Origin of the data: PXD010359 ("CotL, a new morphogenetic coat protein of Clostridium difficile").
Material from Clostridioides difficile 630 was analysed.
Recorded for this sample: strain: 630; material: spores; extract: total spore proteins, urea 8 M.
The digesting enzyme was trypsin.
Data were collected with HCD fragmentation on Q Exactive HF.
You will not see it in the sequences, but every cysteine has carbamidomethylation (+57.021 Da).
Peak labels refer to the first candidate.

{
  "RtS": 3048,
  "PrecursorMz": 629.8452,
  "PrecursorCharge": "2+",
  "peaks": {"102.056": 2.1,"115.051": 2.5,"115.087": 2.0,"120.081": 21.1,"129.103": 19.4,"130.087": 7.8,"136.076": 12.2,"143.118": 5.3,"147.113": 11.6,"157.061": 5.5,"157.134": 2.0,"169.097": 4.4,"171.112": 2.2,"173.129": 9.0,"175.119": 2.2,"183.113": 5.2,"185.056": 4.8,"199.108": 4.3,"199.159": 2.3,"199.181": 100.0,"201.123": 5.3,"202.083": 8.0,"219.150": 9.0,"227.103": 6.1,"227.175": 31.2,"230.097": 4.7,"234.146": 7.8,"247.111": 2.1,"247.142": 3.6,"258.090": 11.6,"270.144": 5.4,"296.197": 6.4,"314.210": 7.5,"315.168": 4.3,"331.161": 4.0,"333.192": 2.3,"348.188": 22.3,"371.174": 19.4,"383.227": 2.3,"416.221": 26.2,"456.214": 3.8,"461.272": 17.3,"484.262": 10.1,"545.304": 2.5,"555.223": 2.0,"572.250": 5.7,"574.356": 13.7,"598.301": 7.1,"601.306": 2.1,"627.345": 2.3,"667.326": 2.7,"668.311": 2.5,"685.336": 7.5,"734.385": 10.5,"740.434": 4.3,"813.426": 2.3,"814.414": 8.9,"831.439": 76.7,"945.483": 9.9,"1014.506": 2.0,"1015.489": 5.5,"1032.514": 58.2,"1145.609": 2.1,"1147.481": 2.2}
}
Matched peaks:
- y1, 147.113
- y2, 234.146
- y3, 348.188
- y4, 461.272
- y5, 574.356
- y6, 734.385
- y7, 831.439
- y7^2, 416.221
- y8, 945.483
- y9, 1032.514
- y10, 1145.609
- b2, 227.175
- b3, 314.210
- b6, 685.336
- y1-18, 129.103
- y1-17, 130.087
- y3-17, 331.161
- y7-18, 813.426
- y7-17, 814.414
- y9-18, 1014.506
- y9-17, 1015.489
- b3-18, 296.197
- b6-18, 667.326
- b6-17, 668.311
- a2, 199.181
- int IS-28, 173.129
- int IS-18, 183.113
- int IS, 201.123
- int SN, 202.083
- int PC-28, 230.097
- int PC, 258.090
- int ISN, 315.168
- int PCL, 371.174
- int PCLL, 484.262
- int PCLLN, 598.301
First choice: LISNPCLLNSK 0.99
Molecular formula: C54H95N15O17S | Calculated mass: 1257.6751 Da | Mass error: +0.6 ppm | Bond coverage: 10 of 10 | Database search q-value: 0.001 | Measured neutral mass: 1257.676 Da | Peptide ends: one end was not made by the enzyme